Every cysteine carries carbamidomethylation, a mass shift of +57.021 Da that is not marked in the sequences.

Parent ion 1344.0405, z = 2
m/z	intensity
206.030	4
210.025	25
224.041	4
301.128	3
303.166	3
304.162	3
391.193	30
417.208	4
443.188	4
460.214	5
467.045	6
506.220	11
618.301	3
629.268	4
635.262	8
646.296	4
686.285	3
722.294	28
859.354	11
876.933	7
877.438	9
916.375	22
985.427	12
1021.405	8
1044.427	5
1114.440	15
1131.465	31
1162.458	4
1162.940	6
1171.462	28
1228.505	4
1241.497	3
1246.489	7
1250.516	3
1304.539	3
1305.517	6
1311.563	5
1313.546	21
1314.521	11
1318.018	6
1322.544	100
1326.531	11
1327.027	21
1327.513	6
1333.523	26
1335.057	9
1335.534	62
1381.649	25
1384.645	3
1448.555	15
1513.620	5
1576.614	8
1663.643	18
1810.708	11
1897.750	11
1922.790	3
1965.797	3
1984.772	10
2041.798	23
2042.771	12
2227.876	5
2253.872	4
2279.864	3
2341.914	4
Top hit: TSR(+0.98)NWGSSFSQDSDSQGHSEDSER (90%)
Theoretical neutral mass: 2686.0764 Da
Mass error: -3.7 ppm
Bonds covered: 20 of 23
Protein: Filaggrin (FLG, P20930)
Neutral mass: 2686.066 Da
Residues whose order the peaks leave open: T1-R3, E23-R24
What each peak is:
y2 304.162
y3 391.193
y4 506.220
y5 635.262
y6 722.294
y7 859.354
y8 916.375
y9 1044.427
y10 1131.465
y11 1246.489
y12 1333.523
y13 1448.555
y14 1576.614
y15 1663.643
y16 1810.708
y17 1897.750
y18 1984.772
y19 2041.798
y19 2+ 1021.405
y20 2227.876
y20 2+ 1114.440
y21 2341.914
y21 2+ 1171.462
b4 460.214
b5 646.296
b18 1965.797
y21-H2O 2+ 1162.458
y21-NH3 2+ 1162.940
y22-NH3 2+ 1241.497
b4-NH3 443.188
b5-NH3 629.268
b6-NH3 686.285
b21-NH3 2279.864
a5 618.301
p-NH3 2+ 1335.534
int(NW) 301.128

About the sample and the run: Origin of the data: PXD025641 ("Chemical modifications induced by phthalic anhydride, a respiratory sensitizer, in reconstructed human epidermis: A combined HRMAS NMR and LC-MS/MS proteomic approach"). The sample originates from Homo sapiens. Sample conditions: material: reconstructed human epidermis. Digested with trypsin. For these measurements the instrument was Q Exactive HF.